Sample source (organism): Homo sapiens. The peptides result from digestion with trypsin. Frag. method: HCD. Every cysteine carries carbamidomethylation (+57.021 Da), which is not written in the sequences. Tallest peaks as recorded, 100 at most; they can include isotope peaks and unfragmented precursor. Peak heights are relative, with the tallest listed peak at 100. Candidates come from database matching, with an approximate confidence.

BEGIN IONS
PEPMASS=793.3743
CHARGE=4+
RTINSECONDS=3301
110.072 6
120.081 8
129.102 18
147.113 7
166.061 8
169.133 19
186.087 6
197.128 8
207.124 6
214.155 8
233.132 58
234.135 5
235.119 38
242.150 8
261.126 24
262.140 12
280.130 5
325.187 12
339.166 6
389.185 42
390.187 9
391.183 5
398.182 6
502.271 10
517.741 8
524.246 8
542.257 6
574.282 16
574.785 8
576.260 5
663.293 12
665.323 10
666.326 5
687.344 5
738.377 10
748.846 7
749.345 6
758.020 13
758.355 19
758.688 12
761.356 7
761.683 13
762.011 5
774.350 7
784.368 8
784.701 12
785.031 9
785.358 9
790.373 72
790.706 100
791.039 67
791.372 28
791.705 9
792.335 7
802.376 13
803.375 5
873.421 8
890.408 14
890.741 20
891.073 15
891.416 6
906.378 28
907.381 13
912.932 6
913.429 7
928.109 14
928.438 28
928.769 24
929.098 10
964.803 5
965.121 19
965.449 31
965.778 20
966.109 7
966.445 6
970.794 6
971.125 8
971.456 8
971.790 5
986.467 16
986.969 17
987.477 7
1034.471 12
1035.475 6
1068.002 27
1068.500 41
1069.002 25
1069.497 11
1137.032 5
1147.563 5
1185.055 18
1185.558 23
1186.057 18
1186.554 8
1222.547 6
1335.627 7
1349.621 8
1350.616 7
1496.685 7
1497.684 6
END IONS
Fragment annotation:
immonium H 110.072
immonium F 120.081
y1-H2O 129.102
y1 147.113
internal-NA 186.087
b2-CH4SO 197.128
internal-PH-CO 207.124
internal-LQ-CO 214.155
a2 233.132
a2 iso1 234.135
internal-PH 235.119
internal-LQ 242.150
b2 261.126
y2 262.140
b3-CH4SO 325.187
b3 389.185
b3 iso1 390.187
y3 391.183
internal-PHY 398.182
b4 502.271
y9 2+ 517.741
y10 2+ 574.282
y10 2+ iso1 574.785
y5 576.260
y6 663.293
b6 687.344
b7-CH4SO 738.377
y13 2+ 748.846
y13 2+ iso1 749.345
y19 3+ 758.020
y19 3+ iso1 758.355
y19 3+ iso2 758.688
b7-H2O 784.368
y20 3+ 790.373
y20 3+ iso1 790.706
y20 3+ iso2 791.039
y20 3+ iso3 791.372
b7 802.376
b7 iso1 803.375
y23 3+ 890.408
y23 3+ iso1 890.741
y23 3+ iso2 891.073
y8 906.378
y8 iso1 907.381
y16 2+ 912.932
y16 2+ iso1 913.429
y24 3+ 928.109
y24 3+ iso1 928.438
y24 3+ iso2 928.769
y24 3+ iso3 929.098
y25 3+ 970.794
y25 3+ iso1 971.125
y25 3+ iso2 971.456
y25 3+ iso3 971.790
y17 2+ 986.467
y17 2+ iso1 986.969
y17 2+ iso2 987.477
y9 1034.471
y9 iso1 1035.475
y18 2+ 1068.002
y18 2+ iso1 1068.500
y18 2+ iso2 1069.002
y18 2+ iso3 1069.497
y10 1147.563
y20 2+ 1185.055
y20 2+ iso1 1185.558
y20 2+ iso2 1186.057
y20 2+ iso3 1186.554
y12 1349.621
y12 iso1 1350.616
y13 1496.685
y13 iso1 1497.684
Sequence: M[+15.9949]LQINADPHYFTQVFSDLKNESGQEDK
How sure: 99%
Molecular formula: C138H208N36O48S
Calculated monoisotopic mass: 3169.4662 Da
Intensity explained: 82%
Backbone bonds with an ion: 19 of 26